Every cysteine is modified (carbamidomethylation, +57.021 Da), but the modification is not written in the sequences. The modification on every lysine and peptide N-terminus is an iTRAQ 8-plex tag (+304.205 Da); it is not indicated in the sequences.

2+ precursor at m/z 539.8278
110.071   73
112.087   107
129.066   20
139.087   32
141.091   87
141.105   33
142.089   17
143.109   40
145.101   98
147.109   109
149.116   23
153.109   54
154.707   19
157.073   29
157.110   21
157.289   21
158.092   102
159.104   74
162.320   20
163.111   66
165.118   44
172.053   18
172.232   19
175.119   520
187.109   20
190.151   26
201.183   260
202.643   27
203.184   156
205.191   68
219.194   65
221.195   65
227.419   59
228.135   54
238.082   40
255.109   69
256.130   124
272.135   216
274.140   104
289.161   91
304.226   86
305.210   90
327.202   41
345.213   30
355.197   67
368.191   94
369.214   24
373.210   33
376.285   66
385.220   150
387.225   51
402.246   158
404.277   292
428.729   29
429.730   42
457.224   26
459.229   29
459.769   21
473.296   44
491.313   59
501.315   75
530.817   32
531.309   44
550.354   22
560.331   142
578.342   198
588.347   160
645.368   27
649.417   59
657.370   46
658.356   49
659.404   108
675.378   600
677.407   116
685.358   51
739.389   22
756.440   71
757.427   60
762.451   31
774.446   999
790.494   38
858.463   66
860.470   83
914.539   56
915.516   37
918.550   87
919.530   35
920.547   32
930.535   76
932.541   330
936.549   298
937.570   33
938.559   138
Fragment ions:
y1+	175.119
y2+	289.161
y3+	402.246
y4+	501.315
y5+	588.347
y6+	675.378
b1+	404.277
b2+	491.313
b3+	578.342
b4+	677.407
b5+	790.494
y1-H2O+	157.110
y1-NH3+	158.092
y2-NH3+	272.135
y3-NH3+	385.220
y6-H2O+	657.370
y6-NH3+	658.356
b3-H2O+	560.331
b4-H2O+	659.404
a1+	376.285
a3+	550.354
a4+	649.417
int. SSV-H2O	256.130
int. SSV	274.140
int. VLN	327.202
int. SSVL	387.225
immonium R-NH3	112.087
intact tag	305.210
Proposed peptides:
  VSSVLNR: 99%
Modified residues: only the fixed ones | Formula: C39[13C]7H83N14[15N]O14 | Error: -3.6 ppm | Cleavages seen: 6 of 6 | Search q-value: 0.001 | Measured neutral mass: 1077.641 Da

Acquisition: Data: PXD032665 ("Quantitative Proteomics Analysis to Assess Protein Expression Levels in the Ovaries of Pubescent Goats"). Organism(s): Capra hircus. The sample: strain: Anhui white goat; material: ovary; itraq mix: prepubertal and pubertal ovaries. Cleaved with trypsin. The data come from Q Exactive HF.